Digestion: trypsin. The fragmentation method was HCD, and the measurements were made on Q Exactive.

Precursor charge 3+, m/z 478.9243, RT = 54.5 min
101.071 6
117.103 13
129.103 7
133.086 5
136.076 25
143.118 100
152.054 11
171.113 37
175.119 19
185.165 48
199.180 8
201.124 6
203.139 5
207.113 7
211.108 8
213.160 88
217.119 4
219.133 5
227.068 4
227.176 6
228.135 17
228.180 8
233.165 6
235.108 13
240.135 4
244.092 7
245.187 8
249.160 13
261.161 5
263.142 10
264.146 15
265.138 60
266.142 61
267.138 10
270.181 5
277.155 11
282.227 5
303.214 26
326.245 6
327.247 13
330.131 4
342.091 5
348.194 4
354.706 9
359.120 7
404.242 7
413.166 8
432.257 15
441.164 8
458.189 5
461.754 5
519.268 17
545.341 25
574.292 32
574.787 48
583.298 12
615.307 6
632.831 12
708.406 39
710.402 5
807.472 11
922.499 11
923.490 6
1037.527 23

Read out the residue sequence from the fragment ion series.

Precursor m/z 478.9243 at 3+ works out to 1433.751 Da neutral mass.

Here is the y series, read from the C-terminus and starting from water plus a proton (19.018):
y1 175.119: +156.101 = R
y2 303.214: +128.095 = K
y3 432.257: +129.043 = E
y4 545.341: +113.084 = L/I
y5 708.406: +163.065 = Y
y6 807.472: +99.066 = V
y7 922.499: +115.027 = D
y8 1037.527: +115.028 = D
MH+ exceeds the last y ion by 397.23, corresponding to a gap (residues unknown)

b ladder (N-terminus first), start = proton (1.007):
b2 171.113: +170.106 = tentatively A + V, or G + L/I, order unknown
b3 270.181: +99.068 = V

The complement of y 1037.527 lies 128.06 from b 270.181: Q

So far the sequence reads [170.106]VQDDVYLEKR, with masses in place of the unread parts. Mass does not tell L from I, so L stands for either.

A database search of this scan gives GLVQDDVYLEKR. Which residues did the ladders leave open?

170.106 Da is GL, whose residues add up to 170.106.
The peptide's calculated mass is 1433.751 Da.

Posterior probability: 99%
Ion assignments: imm. Q = 101.07; imm. Y = 136.08; a2 = 143.12; b2 = 171.11; y1 = 175.12; int(LV-CO) = 185.17; int(LV) = 213.16; int(VQ) = 228.14; int(QD) = 244.09; int(YL-CO) = 249.16; int(VY) = 263.14; b3 = 270.18; int(YL) = 277.16; y2 = 303.21; int(DDV) = 330.13; y5(2+) = 354.71; int(QDD) = 359.12; y6(2+) = 404.24; y3 = 432.26; int(VQDD) = 458.19; y7(2+) = 461.75; y8(2+) = 519.27; y4 = 545.34; y9-H2O(2+) = 574.29; y9-NH3(2+) = 574.79; y9(2+) = 583.30; y10(2+) = 632.83; y5 = 708.41; y6 = 807.47; y7 = 922.50; y8 = 1037.53